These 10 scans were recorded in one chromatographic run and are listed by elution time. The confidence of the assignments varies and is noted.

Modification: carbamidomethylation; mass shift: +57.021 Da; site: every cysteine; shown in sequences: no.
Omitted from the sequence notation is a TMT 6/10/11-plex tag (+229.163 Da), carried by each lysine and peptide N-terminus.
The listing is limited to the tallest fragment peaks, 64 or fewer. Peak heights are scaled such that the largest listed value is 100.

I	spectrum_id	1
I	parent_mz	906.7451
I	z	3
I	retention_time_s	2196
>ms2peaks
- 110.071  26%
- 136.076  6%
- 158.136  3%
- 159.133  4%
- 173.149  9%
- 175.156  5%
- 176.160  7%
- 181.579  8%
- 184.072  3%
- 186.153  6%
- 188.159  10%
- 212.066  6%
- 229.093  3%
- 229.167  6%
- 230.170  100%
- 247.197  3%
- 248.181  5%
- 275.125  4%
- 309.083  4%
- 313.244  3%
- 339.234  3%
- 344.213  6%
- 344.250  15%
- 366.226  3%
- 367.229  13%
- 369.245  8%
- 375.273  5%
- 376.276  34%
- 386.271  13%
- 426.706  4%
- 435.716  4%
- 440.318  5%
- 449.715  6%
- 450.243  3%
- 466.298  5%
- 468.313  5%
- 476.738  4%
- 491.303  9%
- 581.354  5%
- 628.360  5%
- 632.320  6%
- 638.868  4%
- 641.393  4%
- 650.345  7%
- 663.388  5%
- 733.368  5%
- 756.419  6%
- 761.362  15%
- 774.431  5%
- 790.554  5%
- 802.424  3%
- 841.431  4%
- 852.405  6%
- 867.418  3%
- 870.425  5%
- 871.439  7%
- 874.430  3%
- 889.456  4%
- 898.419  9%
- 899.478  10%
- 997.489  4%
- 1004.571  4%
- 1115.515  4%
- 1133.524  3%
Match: NSSNEHVLHHCNS[Phospho]NDASEK via the M+1 peak (0.80)
Peak labels: 110.071 [immonium H] | 230.170 [tag ion] | 344.213 [b1] | 376.276 [y1] | 449.715 [b6++] | 632.320 [b4] | 663.388 [y4] | 733.368 [a5] | 761.362 [b5] | 870.425 [a6] | 898.419 [b6] | 997.489 [b7]

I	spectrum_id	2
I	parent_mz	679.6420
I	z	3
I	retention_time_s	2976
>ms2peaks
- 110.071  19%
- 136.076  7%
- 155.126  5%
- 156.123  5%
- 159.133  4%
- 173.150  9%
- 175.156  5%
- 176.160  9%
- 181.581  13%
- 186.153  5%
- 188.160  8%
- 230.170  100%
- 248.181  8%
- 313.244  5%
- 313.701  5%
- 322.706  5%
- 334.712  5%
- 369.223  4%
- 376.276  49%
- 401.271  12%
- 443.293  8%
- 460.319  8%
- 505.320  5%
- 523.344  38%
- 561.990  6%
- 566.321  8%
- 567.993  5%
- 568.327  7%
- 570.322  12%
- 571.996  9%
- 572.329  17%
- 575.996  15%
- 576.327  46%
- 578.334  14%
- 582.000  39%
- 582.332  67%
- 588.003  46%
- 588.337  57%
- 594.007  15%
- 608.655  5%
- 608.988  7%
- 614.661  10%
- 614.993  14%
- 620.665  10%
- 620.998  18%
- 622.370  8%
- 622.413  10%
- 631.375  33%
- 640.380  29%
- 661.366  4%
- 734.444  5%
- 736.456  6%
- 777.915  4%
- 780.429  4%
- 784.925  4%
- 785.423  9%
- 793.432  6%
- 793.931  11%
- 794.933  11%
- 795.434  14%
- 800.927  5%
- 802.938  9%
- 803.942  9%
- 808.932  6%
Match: GRS[Phospho]RS[Phospho]S[Phospho]SNNVFK (0.25); GRS[Phospho]RSS[Phospho]S[Phospho]NNVFK (0.20); GRS[Phospho]RS[Phospho]SS[Phospho]NNVFK (0.15)
Localization is not certain.
Peak labels, assuming the first: 230.170 [tag ion] | 334.712 [b4-H3PO4++] | 376.276 [y1] | 443.293 [b2] | 523.344 [y2] | 622.413 [y3] | 736.456 [y4]

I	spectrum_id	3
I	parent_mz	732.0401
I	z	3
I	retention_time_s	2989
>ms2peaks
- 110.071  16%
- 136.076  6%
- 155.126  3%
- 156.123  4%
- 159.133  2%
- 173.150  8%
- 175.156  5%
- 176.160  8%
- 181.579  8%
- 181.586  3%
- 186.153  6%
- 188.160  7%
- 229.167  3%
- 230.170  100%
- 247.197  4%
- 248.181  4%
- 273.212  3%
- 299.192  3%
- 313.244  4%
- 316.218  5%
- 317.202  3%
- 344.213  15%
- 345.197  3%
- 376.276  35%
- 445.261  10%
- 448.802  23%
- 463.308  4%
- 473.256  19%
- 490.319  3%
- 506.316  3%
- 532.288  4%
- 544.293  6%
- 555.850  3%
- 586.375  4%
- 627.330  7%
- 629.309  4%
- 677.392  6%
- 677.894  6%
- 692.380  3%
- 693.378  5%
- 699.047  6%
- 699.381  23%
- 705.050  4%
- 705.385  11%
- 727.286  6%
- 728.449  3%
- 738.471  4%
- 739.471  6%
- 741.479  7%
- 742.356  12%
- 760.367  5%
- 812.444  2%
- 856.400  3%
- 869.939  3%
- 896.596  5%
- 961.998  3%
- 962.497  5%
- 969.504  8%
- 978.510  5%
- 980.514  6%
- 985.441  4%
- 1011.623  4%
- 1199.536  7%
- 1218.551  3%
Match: NEAT[Phospho]DNEVDYKK via the M+1 peak (0.99)
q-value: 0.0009 | Order not shown by the fragments: T4-D5, N6-E7, Y10-K11
Peak labels: 136.076 [immonium Y] | 230.170 [tag ion] | 316.218 [a1] | 344.213 [b1] | 376.276 [y1] | 445.261 [a2] | 448.802 [y3++] | 473.256 [b2] | 506.316 [y4++] | 544.293 [b3] | 555.850 [y5++] | 627.330 [b4-H3PO4] | 677.392 [y7++] | 677.894 [y7++ isotope] | 699.047 [precursor-H3PO4+++] | 699.381 [precursor-H3PO4+++ isotope] | 742.356 [b5-H3PO4] | 856.400 [b6-H3PO4] | 896.596 [y3] | 985.441 [b7-H3PO4] | 1011.623 [y4] | 1199.536 [b9-H3PO4]

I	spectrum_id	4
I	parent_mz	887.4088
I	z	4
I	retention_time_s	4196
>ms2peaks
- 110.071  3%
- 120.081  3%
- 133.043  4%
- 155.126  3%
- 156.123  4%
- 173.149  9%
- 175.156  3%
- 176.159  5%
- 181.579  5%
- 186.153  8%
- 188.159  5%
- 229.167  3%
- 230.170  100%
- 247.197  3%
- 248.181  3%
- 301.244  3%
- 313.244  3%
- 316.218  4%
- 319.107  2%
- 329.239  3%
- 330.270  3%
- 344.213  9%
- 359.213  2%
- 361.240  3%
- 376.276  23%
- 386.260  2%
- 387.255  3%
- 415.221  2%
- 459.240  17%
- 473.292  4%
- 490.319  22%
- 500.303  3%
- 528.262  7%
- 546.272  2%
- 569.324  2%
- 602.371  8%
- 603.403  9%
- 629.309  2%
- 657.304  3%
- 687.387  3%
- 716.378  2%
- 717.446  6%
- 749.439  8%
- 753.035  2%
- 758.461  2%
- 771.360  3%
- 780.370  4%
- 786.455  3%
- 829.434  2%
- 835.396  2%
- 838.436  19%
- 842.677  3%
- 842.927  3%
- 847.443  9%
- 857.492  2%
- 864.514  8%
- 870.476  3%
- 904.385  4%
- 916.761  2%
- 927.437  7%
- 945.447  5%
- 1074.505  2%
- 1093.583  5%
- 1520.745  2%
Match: NDS[Phospho]ENDS[Phospho]KN[Deamidated]DKENDNDFNINK (0.30); NDS[Phospho]ENDS[Phospho]KNDKEN[Deamidated]DNDFNINK (0.25); NDS[Phospho]ENDS[Phospho]KNDKENDNDFNINK via the M+1 peak (0.25); NDS[Phospho]EN[Deamidated]DS[Phospho]KNDKENDNDFNINK (0.05)
Deamidation and a 13C precursor both add about 1 Da.
Peak labels, assuming the first: 120.081 [immonium F] | 230.170 [tag ion] | 316.218 [a1] | 344.213 [b1] | 376.276 [y1] | 459.240 [b2] | 473.292 [y2-NH3] | 490.319 [y2] | 528.262 [b3-H3PO4] | 603.403 [y3] | 657.304 [b4-H3PO4] | 716.378 [DKEN internal] | 717.446 [y4] | 864.514 [y5] | 1093.583 [y7]

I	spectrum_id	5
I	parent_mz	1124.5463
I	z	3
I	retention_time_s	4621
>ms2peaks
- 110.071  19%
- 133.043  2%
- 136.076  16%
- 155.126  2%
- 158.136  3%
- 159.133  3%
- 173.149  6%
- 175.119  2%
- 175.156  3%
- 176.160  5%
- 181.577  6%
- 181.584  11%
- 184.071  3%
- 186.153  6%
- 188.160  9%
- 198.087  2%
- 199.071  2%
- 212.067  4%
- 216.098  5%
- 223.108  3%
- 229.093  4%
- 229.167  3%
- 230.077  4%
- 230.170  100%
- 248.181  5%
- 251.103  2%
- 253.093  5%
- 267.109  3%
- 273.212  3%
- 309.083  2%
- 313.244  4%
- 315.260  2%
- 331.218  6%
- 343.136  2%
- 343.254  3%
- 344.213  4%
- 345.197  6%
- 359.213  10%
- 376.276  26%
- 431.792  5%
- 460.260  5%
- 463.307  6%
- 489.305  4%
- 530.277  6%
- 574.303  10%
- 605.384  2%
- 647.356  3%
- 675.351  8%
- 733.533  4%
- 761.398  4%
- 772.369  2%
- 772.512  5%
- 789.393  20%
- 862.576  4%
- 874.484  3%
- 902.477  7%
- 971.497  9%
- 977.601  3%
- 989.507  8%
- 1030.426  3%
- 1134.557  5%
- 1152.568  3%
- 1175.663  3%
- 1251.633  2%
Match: ETNTNISYVY[Phospho]N[Deamidated]NNNNITDDEKK (0.15); ETNTNISYVY[Phospho]NN[Deamidated]NNNITDDEKK (0.15); ETNTNISYVY[Phospho]NNNN[Deamidated]NITDDEKK (0.15); ETNTNISYVY[Phospho]NNN[Deamidated]NNITDDEKK (0.15)
Peak labels, assuming the first: 136.076 [immonium Y] | 230.170 [tag ion] | 331.218 [a1] | 343.136 [NNN internal] | 359.213 [b1] | 376.276 [y1] | 431.792 [y3++] | 460.260 [b2] | 489.305 [y4++] | 574.303 [b3] | 647.356 [a4] | 675.351 [b4] | 733.533 [y2] | 761.398 [a5] | 772.369 [b5-NH3] | 789.393 [b5] | 862.576 [y3] | 874.484 [a6] | 902.477 [b6] | 971.497 [b7-H2O] | 977.601 [y4] | 989.507 [b7] | 1134.557 [b8-H2O] | 1152.568 [b8] | 1175.663 [y6-H2O] | 1251.633 [b9]

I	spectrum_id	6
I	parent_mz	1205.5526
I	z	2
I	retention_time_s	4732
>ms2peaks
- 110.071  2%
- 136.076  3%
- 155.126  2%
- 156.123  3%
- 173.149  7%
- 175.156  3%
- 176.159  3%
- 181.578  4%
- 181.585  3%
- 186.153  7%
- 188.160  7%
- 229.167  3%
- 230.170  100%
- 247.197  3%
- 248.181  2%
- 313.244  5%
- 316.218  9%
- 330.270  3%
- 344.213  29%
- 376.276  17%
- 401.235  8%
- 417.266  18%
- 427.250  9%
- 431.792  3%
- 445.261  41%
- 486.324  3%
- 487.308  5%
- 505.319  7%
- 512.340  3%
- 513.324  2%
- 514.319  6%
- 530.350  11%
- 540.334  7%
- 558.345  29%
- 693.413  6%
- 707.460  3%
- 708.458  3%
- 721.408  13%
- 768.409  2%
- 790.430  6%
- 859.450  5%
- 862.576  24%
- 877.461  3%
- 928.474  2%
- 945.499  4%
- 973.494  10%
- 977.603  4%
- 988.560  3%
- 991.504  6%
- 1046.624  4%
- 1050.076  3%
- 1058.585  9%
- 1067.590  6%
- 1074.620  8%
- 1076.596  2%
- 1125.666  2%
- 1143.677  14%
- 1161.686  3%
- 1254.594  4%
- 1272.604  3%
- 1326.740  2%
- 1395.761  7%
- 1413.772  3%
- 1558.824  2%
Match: NTLYS[Phospho]S[Phospho]NPS[Phospho]DKEK (0.98)
Precursor error: +1.3 ppm | Order not shown by the fragments: S5-S9
Peak labels: 136.076 [immonium Y] | 230.170 [tag ion] | 316.218 [a1] | 344.213 [b1] | 376.276 [y1] | 417.266 [a2] | 427.250 [b2-H2O] | 445.261 [b2] | 487.308 [y2-H2O] | 505.319 [y2] | 530.350 [a3] | 540.334 [b3-H2O] | 558.345 [b3] | 693.413 [a4] | 721.408 [b4] | 790.430 [b5-H3PO4] | 862.576 [y3] | 977.603 [y4] | 1046.624 [y5-H3PO4] | 1143.677 [y6-H3PO4]

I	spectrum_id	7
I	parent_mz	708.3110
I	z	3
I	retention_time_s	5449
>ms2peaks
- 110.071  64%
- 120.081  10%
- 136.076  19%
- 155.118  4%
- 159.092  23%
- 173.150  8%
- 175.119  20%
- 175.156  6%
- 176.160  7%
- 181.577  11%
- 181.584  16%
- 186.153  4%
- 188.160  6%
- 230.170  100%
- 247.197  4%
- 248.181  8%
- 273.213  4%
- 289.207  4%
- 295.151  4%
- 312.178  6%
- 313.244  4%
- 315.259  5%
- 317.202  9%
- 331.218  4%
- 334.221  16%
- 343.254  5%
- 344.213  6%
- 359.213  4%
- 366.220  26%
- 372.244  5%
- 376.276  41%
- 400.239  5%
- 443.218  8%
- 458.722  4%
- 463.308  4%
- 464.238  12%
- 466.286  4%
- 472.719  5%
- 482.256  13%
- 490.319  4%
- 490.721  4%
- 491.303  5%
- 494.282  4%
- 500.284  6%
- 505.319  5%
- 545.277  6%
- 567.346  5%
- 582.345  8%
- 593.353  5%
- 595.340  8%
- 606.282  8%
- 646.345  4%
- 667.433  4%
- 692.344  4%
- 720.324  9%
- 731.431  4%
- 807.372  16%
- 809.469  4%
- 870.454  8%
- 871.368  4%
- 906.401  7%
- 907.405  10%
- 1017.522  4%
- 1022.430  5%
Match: SM[Oxidation]LS[Phospho]LNEDWNYMHR via the M+2 peak (0.99)
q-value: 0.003 | Order not shown by the fragments: L3-D8
Peak labels: 110.071 [immonium H] | 136.076 [immonium Y] | 159.092 [immonium W] | 175.119 [y1] | 230.170 [tag ion] | 289.207 [a1] | 295.151 [y2-NH3] | 312.178 [y2] | 317.202 [b1] | 400.239 [b2-CH4SO] | 443.218 [y3] | 464.238 [b2] | 606.282 [y4] | 646.345 [b4-H3PO4] | 720.324 [y5] | 906.401 [y6] | 907.405 [y6 isotope]

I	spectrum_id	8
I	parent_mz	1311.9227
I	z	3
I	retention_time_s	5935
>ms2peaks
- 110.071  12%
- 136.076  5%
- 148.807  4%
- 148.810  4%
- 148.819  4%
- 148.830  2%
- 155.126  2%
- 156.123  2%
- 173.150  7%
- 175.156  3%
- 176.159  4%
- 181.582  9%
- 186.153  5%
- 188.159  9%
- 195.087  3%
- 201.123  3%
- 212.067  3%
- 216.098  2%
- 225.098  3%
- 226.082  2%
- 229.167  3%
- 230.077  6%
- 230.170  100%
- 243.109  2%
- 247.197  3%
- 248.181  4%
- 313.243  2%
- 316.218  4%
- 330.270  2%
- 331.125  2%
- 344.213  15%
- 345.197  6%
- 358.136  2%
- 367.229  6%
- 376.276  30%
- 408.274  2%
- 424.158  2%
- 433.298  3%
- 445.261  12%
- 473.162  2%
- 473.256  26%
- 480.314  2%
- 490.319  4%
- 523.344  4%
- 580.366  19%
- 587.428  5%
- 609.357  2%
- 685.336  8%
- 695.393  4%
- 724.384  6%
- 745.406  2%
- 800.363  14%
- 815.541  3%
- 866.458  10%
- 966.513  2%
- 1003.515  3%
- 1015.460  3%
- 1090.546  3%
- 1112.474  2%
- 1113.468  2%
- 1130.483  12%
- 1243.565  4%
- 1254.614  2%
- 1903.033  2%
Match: NEPDDTNDLT[Phospho]QNDISLNDNEIYSHGNDGFK via the M+1 peak (0.35); NEPDDTNDLTQNDIS[Phospho]LNDNEIYSHGNDGFK via the M+1 peak (0.30); NEPDDTNDLTQNDISLNDNEIY[Phospho]SHGNDGFK via the M+1 peak (0.20)
Localization is not certain.
Peak labels, assuming the first: 110.071 [immonium H] | 136.076 [immonium Y] | 195.087 [HG internal] | 201.123 [IS internal] | 216.098 [TN internal] | 225.098 [SH internal] | 230.077 [ND internal] | 230.170 [tag ion] | 243.109 [QN internal] | 316.218 [a1] | 331.125 [DTN internal] | 344.213 [b1] | 358.136 [QND internal] | 376.276 [y1] | 424.158 [HGND internal] | 445.261 [a2] | 473.162 [NDNE internal] | 473.256 [b2] | 523.344 [y2] | 580.366 [y3] | 685.336 [b4] | 695.393 [y4] | 800.363 [b5] | 866.458 [y6] | 1003.515 [y7] | 1015.460 [b7] | 1090.546 [y8] | 1112.474 [b8-H2O] | 1113.468 [b8-H2O isotope] | 1130.483 [b8] | 1243.565 [b9]

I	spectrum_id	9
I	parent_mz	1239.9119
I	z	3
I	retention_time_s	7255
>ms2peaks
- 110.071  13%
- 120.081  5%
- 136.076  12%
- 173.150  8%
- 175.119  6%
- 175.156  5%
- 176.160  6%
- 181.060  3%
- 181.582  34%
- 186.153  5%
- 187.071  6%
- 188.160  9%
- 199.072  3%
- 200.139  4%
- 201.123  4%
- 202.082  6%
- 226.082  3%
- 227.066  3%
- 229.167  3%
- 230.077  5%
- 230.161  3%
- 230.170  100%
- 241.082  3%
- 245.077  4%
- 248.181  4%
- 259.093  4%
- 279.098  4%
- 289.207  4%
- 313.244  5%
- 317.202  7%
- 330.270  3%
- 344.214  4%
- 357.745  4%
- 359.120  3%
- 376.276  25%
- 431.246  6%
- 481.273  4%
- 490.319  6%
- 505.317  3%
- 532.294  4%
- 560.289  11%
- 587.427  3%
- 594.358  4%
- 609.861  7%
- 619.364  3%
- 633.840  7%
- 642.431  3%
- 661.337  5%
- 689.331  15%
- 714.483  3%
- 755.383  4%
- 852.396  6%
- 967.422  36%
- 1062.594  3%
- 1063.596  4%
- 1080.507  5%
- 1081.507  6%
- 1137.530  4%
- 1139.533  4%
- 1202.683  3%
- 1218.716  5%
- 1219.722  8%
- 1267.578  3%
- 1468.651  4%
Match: SNEEYDIGESNIEATFEENNYLNKLS[Phospho]R via the M+1 peak (0.90)
Order not shown by the fragments: E9-S26
Peak labels: 120.081 [immonium F] | 136.076 [immonium Y] | 175.119 [y1] | 230.170 [tag ion] | 289.207 [a1] | 317.202 [b1] | 357.745 [y4-H3PO4++] | 431.246 [b2] | 532.294 [a3] | 560.289 [b3] | 609.861 [y8-H3PO4++] | 661.337 [a4] | 689.331 [b4] | 714.483 [y4-H3PO4] | 852.396 [b5] | 967.422 [b6] | 1080.507 [b7] | 1081.507 [b7 isotope] | 1137.530 [b8] | 1218.716 [y8-H3PO4] | 1219.722 [y8-H3PO4 isotope]

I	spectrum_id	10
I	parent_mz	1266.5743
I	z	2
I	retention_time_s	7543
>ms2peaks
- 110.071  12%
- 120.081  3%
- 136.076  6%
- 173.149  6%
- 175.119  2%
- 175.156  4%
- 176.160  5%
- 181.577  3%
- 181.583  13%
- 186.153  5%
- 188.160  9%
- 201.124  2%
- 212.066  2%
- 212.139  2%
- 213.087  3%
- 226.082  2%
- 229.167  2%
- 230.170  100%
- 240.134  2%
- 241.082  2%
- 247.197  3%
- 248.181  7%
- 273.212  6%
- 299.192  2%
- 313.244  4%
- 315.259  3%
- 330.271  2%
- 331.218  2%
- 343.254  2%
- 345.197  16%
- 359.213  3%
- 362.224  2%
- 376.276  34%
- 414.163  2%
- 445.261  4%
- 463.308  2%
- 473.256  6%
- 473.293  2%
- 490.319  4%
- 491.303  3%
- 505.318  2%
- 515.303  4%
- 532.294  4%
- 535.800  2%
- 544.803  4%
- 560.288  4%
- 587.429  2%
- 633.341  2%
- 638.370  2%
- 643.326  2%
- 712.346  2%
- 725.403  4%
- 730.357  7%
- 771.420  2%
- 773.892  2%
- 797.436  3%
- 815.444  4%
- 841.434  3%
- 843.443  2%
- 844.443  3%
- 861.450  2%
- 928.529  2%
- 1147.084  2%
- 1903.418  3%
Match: DQSTS[Phospho]IIGS[Phospho]LGQDDSFDK via the M+1 peak (0.50); DQST[Phospho]SIIGS[Phospho]LGQDDSFDK via the M+1 peak (0.40); DQSTSIIGS[Phospho]LGQDDS[Phospho]FDK via the M+1 peak (0.05)
Localization is not certain.
Peak labels, assuming the first: 120.081 [immonium F] | 230.170 [tag ion] | 345.197 [b1] | 376.276 [y1] | 445.261 [a2] | 473.256 [b2] | 473.293 [y2-H2O] | 491.303 [y2] | 532.294 [a3] | 560.288 [b3] | 638.370 [y3] | 643.326 [b4-H2O] | 725.403 [y4] | 730.357 [b5-H3PO4] | 843.443 [b6-H3PO4] | 844.443 [b6-H3PO4 isotope]

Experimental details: The biological material was derived from Plasmodium falciparum 3D7. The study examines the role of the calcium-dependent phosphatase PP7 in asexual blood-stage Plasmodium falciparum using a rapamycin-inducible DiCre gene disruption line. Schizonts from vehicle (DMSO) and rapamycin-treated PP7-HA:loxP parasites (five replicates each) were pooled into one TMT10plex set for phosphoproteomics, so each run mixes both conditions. Conditions of this sample: strain: 3D7 DiCre PP7-HA:loxP; material: schizonts (saponin-lysed parasite pellet); medium: RPMI 1640 with Albumax II in human erythrocytes; extract: SMOAC phosphopeptide enrichment, basic reversed-phase fractionation; tmt channels: vehicle (DMSO) vs rapamycin-induced PP7 disruption, 5 each; fraction: fraction 4. Protein cleavage by trypsin. The fragmentation method was HCD, and the measurements were made on Orbitrap Eclipse.